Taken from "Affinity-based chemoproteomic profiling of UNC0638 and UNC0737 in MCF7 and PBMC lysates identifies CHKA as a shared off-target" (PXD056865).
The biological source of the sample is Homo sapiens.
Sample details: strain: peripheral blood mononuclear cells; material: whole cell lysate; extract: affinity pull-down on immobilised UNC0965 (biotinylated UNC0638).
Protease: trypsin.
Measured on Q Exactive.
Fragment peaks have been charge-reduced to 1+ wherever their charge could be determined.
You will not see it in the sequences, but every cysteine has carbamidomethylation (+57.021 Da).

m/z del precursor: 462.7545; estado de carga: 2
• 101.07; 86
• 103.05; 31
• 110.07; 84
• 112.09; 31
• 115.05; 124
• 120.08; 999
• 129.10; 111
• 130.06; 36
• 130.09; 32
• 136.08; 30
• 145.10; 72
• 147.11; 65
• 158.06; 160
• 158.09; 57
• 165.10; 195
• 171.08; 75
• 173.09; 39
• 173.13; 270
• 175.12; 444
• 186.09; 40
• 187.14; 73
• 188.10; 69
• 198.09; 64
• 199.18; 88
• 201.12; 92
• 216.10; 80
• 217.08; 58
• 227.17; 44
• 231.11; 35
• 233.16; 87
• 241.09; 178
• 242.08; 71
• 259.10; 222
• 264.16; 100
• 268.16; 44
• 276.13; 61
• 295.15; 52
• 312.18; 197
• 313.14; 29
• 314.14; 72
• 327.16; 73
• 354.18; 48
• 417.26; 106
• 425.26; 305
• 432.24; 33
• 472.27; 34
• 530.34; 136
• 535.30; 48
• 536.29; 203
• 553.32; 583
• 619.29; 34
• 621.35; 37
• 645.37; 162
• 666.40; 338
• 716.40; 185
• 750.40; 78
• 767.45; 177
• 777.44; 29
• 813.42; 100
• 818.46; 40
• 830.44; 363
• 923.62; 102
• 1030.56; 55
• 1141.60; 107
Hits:
- (+43.01)-NTLQLHR (confidence 90%)
Chemical formula: C38H65N15O12; Monoisotopic mass: 923.4937 Da; Intensity explained: 41%; Backbone bonds with an ion: 6 of 6; Source protein: Large ribosomal subunit protein eL15 (RPL15, P61313); Position in protein: 196-202; Order not shown by the fragments: none
Fragment assignments: 553.32 -> y(4), 175.12 -> y(1), 666.40 -> y(5), 425.26 -> y(3), 259.10 -> b(2), 536.29 -> y(4)-NH3, 312.18 -> y(2), 241.09 -> b(2)-H2O, 767.45 -> y(6), 158.06 -> b(1), 101.07 -> immonium Q, 110.07 -> immonium H, 242.08 -> b(2)-NH3, 158.09 -> y(1)-NH3, 295.15 -> y(2)-NH3, 354.18 -> b(3)-H2O, 130.06 -> a(1), 231.11 -> a(2), 112.09 -> immonium R-NH3